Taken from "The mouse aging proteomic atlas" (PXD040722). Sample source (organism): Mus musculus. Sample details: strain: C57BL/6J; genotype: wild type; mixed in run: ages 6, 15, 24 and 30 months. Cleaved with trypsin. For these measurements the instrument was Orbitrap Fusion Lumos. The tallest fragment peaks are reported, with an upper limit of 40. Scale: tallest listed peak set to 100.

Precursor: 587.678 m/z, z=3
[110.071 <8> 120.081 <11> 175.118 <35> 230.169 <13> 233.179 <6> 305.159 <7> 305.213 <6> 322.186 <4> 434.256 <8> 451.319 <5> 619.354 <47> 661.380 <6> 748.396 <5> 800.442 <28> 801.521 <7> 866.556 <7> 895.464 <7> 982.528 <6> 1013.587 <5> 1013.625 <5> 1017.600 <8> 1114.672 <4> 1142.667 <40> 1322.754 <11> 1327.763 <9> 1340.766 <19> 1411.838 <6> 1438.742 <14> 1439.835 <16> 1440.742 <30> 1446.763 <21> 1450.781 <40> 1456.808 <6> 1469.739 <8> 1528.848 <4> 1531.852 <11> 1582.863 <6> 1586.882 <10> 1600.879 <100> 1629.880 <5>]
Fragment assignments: Imm-F 120.08 | y1 175.12 | y2-NH3 305.16 | tag ion 305.21 | y2 322.19 | b1 434.26 | y5 619.35 | y6 748.40 | b2 866.56 | y7 895.46 | b3 1013.63 | a4 1114.67 | b4 1142.67 | b6-H2O 1322.75 | y8 1327.76 | b6 1340.77 | a7 1411.84 | b7 1439.84
ID: [TMTpro]-EK[TMTpro]FEPTVFR
P(correct): 99%
PTMs: a TMTpro tag on the N-terminus and a TMTpro tag on K2
Share of listed intensity explained: 41%
Bonds covered: 7 of 8
Taxon: Mus musculus
Precursor neutral mass: 1760.012 Da